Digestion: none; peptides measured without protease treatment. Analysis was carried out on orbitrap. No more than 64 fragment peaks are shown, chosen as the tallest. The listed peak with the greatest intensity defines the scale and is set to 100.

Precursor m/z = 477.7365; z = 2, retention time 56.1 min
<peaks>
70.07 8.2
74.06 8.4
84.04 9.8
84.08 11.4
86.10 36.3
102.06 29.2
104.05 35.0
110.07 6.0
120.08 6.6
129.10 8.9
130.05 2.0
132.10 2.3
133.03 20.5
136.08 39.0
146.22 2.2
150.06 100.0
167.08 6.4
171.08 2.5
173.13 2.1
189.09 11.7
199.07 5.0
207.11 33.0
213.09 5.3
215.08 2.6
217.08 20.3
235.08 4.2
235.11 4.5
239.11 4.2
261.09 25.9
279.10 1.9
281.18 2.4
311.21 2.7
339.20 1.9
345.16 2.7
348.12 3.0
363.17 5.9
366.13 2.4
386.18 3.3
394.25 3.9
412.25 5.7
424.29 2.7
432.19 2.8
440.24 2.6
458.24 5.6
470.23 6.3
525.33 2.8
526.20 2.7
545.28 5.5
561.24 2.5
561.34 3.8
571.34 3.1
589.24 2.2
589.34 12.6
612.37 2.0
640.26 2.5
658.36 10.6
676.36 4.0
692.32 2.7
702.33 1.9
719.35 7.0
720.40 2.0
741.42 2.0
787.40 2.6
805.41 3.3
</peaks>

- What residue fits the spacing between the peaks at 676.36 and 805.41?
  The separation is 129.05, consistent with glutamate (E) at residue mass 129.04.

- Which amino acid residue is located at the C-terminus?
  Methionine (M).

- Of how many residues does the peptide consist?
  It contains 8 residues.

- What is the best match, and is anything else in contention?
    M(ox)SKLISEM [0.99]

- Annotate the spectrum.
    84.04 imm E-H2O
  84.08 imm K-NH3
  86.10 imm L/I
  102.06 imm E
  104.05 imm M
  150.06 y(1)
  171.08 b(2)-CH4SO
  189.09 SE-CO internal
  199.07 SE-H2O internal
  217.08 SE internal
  235.08 b(2)
  261.09 y(2)-H2O
  279.10 y(2)
  345.16 b(3)-H2O
  348.12 y(3)-H2O
  363.17 b(3)
  366.13 y(3)
  412.25 b(4)-CH4SO
  458.24 b(4)-H2O
  561.34 a(5)
  571.34 b(5)-H2O
  589.34 b(5)
  612.37 b(6)-CH4SO
  658.36 b(6)-H2O
  676.36 b(6)
  720.40 y(6)
  741.42 b(7)-CH4SO
  787.40 b(7)-H2O
  805.41 b(7)

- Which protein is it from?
  Nucleolar complex protein 3 homolog (NOC3L, Q8WTT2), residues 373 to 380 (not unique: other genes encoding it, 1).

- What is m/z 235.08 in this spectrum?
  m/z 235.08 is labelled b(2), which refers to the first 2 residues (MS), charge 1+.

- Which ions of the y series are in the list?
  y1, y2, y3 and y6.